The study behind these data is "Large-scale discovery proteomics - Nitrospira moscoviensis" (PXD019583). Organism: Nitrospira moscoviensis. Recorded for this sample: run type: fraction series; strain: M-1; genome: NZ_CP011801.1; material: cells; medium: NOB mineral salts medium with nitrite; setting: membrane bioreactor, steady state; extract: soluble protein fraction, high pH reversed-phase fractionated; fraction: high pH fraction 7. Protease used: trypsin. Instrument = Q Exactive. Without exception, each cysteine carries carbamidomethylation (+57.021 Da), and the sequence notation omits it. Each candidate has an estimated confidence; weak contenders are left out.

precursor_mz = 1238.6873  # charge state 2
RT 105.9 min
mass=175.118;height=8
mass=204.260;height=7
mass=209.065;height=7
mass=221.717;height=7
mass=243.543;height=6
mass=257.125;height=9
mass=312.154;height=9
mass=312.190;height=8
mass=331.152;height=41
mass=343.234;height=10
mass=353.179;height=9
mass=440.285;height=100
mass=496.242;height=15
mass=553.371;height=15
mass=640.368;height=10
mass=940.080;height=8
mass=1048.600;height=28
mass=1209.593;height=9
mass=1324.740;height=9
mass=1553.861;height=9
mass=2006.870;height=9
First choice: GVQQLLDAVVEYLPSPVDIPPVK
Match probability: 60%
Other contenders: something unlisted (confidence 40%)
Peak identities: internal QQ 257.125; internal PVD 312.154; y3 343.234; y4 440.285; internal PSPVD 496.242; y5 553.371; y10 1048.600; y12 1324.740